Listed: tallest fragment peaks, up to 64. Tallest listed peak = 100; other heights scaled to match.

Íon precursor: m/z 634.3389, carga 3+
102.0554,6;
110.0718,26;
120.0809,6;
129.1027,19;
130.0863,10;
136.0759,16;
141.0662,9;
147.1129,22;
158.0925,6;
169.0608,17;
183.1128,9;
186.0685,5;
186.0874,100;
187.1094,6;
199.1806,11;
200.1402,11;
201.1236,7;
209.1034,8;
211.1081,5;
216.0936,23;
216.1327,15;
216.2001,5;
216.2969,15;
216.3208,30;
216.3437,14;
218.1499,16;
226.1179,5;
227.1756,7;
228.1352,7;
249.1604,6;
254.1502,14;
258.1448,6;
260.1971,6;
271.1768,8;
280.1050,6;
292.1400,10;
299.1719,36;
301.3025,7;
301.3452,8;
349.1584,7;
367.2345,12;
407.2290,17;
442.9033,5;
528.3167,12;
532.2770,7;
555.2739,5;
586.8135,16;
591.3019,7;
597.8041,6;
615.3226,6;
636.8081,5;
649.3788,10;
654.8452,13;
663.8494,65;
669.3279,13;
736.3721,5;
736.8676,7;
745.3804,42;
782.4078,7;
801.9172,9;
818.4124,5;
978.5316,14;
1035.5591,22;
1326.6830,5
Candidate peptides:
- ANIIYPGHGPVIHNAEAK [99%]
Formula: C86H133N25O24; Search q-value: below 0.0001; Protein: Endoribonuclease LACTB2 (Lactb2, Q99KR3); Location: 192-209; Order not shown by the fragments: A1-N2, P10-V11, N14-E16
Identified fragments: Imm-E at 102.0554, Imm-H at 110.0718, y1-H2O at 129.1027, y1-NH3 at 130.0863, Imm-Y at 136.0759, y1 at 147.1129, a2 at 158.0925, b2-NH3 at 169.0608, b2 at 186.0874, int(II-CO) at 199.1806, y2-H2O at 200.1402, y2-NH3 at 201.1236, y2 at 218.1499, int(II) at 227.1756, int(NI) at 228.1352, int(GPV) at 254.1502, a3 at 271.1768, int(PGH) at 292.1400, b3 at 299.1719, int(GPVI) at 367.2345, y5 at 532.2770, y11++ at 586.8135, y12++ at 615.3226, y13-H2O++ at 654.8452, y13++ at 663.8494, y6 at 669.3279, y14-H2O++ at 736.3721, y14-NH3++ at 736.8676, y14++ at 745.3804, y7 at 782.4078, y15++ at 801.9172, y9 at 978.5316, y10 at 1035.5591, y13 at 1326.6830

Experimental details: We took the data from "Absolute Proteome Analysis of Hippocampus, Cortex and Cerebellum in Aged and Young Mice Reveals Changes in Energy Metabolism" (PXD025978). Organism of origin: Mus musculus. Sample details: strain: C57BL/10J; extract: SDS lysate, MED FASP LysC and trypsin digest. For digestion, trypsin was used. Instrument and fragmentation method: Q Exactive HF, HCD.